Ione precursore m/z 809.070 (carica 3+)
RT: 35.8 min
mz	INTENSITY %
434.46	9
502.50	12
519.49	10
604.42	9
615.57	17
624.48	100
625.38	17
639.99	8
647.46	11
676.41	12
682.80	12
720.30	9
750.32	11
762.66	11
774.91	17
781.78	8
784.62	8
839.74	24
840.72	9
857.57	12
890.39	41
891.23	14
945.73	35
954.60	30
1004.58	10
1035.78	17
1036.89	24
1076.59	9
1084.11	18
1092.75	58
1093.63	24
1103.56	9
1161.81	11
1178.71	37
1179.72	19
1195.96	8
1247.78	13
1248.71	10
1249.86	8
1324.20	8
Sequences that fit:
* IKNYQTAPFDSRFPNQNQTR (confidence 0.99)
PTMs: none
Elemental formula: C106H161N33O33
Explained intensity: 52%
Bond coverage: 8 of 19
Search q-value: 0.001
Measured neutral mass: 2424.188 Da
Order not shown by the fragments: I1-K2, A7-D10, S11-R12, P14-R20
Identified fragments: y10++ (624.48), y18++ (1092.75), y15++ or b15++ (890.39), b10 (1178.71), y14++ (839.74), b10 iso1 (1179.72), y17++ (1035.78), y10-H2O++ (615.57), y10 (1247.78), y7 (857.57), b5 (647.46), b4 (519.49), y10 iso1 (1248.71), y8 (1004.58)

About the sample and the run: Sample organism: Ovis aries. Recorded for this sample: strain: Ile-de-France; material: granulosa cells from preovulatory follicles; fraction: gel band 4. The digestion used trypsin. Spectrometer: LTQ Orbitrap Velos. The fragment scans are low resolution (about ±0.5 m/z).